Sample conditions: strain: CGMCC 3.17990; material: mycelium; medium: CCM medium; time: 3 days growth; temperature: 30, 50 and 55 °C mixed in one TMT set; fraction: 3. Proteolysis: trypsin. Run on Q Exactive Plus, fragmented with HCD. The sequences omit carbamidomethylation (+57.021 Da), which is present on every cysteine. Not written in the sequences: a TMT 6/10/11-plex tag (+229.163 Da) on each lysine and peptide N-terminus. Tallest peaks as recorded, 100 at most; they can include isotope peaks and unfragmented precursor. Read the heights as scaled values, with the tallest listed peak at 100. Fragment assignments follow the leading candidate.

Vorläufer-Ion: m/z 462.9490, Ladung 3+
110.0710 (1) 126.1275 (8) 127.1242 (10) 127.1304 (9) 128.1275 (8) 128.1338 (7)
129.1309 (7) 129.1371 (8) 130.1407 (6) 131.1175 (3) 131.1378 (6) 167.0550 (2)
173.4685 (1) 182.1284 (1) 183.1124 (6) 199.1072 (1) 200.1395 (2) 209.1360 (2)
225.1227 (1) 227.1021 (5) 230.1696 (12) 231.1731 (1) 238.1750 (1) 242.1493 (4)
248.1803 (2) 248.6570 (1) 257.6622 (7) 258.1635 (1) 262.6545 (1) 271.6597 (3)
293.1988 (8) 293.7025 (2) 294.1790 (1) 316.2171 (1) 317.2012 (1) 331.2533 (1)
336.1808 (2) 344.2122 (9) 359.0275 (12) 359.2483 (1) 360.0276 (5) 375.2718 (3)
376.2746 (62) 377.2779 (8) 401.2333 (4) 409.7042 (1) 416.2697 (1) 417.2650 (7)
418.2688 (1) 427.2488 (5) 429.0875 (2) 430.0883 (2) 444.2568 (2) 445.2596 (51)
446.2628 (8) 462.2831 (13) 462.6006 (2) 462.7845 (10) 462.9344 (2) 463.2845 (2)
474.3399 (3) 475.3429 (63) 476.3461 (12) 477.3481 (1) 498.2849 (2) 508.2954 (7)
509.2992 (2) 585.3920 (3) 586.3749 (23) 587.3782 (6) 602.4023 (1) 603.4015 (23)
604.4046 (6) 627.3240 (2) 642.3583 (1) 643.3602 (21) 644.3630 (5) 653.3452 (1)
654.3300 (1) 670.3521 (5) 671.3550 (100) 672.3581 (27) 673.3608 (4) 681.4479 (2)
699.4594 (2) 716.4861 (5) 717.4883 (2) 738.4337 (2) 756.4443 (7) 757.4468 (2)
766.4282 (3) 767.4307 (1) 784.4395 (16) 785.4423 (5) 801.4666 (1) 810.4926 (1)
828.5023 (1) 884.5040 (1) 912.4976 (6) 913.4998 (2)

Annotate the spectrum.
y1+: 376.2746
y2+: 475.3429
y2++: 238.1750
y3+: 603.4015
y4+: 716.4861
b1+: 344.2122
b2+: 445.2596
b4+: 671.3550
b5+: 784.4395
b6+: 912.4976
y1-NH3+: 359.2483
y3-H2O+: 585.3920
y3-NH3+: 586.3749
y4-NH3+: 699.4594
y5-NH3+: 828.5023
b2-H2O+: 427.2488
b4-H2O+: 653.3452
b4-NH3+: 654.3300
b5-H2O+: 766.4282
a1+: 316.2171
a2+: 417.2650
a4+: 643.3602
a5+: 756.4443
a6+: 884.5040
TP internal: 199.1072
PE internal: 227.1021
LQ internal: 242.1493
tag ion: 230.1696
reporter ion: 126.1275
reporter ion: 127.1242
reporter ion: 127.1304
reporter ion: 128.1275
reporter ion: 128.1338
reporter ion: 129.1309
reporter ion: 129.1371
reporter ion: 130.1407
reporter ion: 131.1378
tag ion iso1: 231.1731
y1+ iso1: 377.2779
a2+ iso1: 418.2688
b2+ iso1: 446.2628
y2+ iso1: 476.3461
y2+ iso2: 477.3481
y3-NH3+ iso1: 587.3782
y3+ iso1: 604.4046
a4+ iso1: 644.3630
b4+ iso1: 672.3581
b4+ iso2: 673.3608
y4+ iso1: 717.4883
a5+ iso1: 757.4468
b5-H2O+ iso1: 767.4307
b5+ iso1: 785.4423
b6+ iso1: 913.4998

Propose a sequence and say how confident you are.
NTPELQVK
P(correct): 0.99
Close rivals: none in contention

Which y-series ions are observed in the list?
y1, y2, y3 and y4.

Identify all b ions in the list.
b1, b2, b4, b5 and b6.